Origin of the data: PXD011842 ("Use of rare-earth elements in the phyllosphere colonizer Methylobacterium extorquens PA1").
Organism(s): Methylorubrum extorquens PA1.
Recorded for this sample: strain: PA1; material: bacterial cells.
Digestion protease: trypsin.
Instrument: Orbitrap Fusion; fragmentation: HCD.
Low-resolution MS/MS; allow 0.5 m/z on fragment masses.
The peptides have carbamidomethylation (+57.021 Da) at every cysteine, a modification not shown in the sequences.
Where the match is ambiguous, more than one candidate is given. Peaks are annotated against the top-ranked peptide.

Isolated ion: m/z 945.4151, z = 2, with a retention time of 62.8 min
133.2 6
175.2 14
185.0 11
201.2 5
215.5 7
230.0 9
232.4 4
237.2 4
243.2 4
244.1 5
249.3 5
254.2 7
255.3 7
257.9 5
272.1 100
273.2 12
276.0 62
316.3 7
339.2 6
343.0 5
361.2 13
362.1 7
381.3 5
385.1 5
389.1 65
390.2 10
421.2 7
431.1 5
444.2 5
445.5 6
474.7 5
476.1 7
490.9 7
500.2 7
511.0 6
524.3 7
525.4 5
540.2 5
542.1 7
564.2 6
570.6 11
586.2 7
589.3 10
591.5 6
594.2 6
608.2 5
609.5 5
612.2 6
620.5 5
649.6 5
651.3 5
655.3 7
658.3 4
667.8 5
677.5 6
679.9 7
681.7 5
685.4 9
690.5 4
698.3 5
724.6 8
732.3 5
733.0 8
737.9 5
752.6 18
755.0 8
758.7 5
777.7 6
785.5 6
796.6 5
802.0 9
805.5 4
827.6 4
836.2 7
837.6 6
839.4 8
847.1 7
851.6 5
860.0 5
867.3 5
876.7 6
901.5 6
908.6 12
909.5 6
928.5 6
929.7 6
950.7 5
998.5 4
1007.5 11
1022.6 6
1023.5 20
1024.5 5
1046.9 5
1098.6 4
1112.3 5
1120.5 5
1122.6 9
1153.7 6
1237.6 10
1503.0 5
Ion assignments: {"175.2": "y1", "272.1": "y2", "589.3": "y5", "752.6": "y6", "851.6": "y7", "908.6": "y8", "1023.5": "y9", "1122.6": "y10", "1237.6": "y11", "276.0": "b2", "389.1": "b3", "867.3": "b7", "254.2": "y2-H2O", "1120.5": "b10-H2O", "361.2": "a3", "524.3": "a4", "839.4": "a7", "390.2": "b3 13C", "909.5": "y8 13C", "1024.5": "y9 13C"}
Possible identities:
1. CDIYTDVDGVYTTDPR	0.99
Mods: only the fixed ones | Elemental formula: C80H120N20O31S | Bonds covered: 11 of 15 | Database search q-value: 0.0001 | Observed mass: 1888.816 Da